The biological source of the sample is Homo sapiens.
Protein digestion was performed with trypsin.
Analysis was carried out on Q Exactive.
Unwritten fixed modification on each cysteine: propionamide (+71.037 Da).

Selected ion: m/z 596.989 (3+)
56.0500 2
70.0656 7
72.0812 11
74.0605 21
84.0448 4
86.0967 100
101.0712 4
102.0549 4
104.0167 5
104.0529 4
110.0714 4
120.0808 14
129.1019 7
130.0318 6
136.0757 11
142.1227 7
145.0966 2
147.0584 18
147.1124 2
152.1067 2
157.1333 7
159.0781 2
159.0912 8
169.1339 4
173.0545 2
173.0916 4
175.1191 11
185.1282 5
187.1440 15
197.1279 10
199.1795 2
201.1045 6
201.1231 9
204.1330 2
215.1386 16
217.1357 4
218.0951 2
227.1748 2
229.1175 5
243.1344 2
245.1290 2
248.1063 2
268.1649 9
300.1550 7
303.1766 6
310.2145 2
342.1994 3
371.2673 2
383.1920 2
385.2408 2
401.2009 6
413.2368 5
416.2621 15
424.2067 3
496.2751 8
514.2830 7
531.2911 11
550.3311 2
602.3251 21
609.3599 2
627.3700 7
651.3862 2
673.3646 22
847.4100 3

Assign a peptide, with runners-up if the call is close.
LTAIDILTTCAADIQR, 0.98

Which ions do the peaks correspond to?
86.0967: immonium L/I, 673.3646: y6, 74.0605: immonium T, 602.3251: y5, 215.1386: b2, 416.2621: y3, 187.1440: a2, 531.2911: y4, 175.1191: y1, 197.1279: b2-H2O, 201.1231: internal ID-CO, 268.1649: b3-H2O, 496.2751: b5-H2O, 300.1550: internal AID, 627.3700: b6, 514.2830: b5, 157.1333: internal AI-CO, 401.2009: internal TAID, 303.1766: y2, 229.1175: internal ID, 185.1282: internal AI, 413.2368: internal AIDI, 173.0916: internal TA, 84.0448: immonium Q-NH3, 101.0712: immonium Q, 847.4100: y7, 342.1994: internal IDI, 424.2067: y7^2, 227.1748: internal IL, 609.3599: b6-H2O, 145.0966: internal TA-CO, 199.1795: internal IL-CO

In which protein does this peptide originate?
U5 small nuclear ribonucleoprotein 200 kDa helicase (SNRNP200, O75643), residues 1571 to 1586.

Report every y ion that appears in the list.
y1, y2, y3, y4, y5, y6 and y7.

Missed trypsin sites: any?
None.

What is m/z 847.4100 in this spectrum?
The signal at m/z 847.4100 is annotated y7: the last 7 residues (CAADIQR), charge 1+.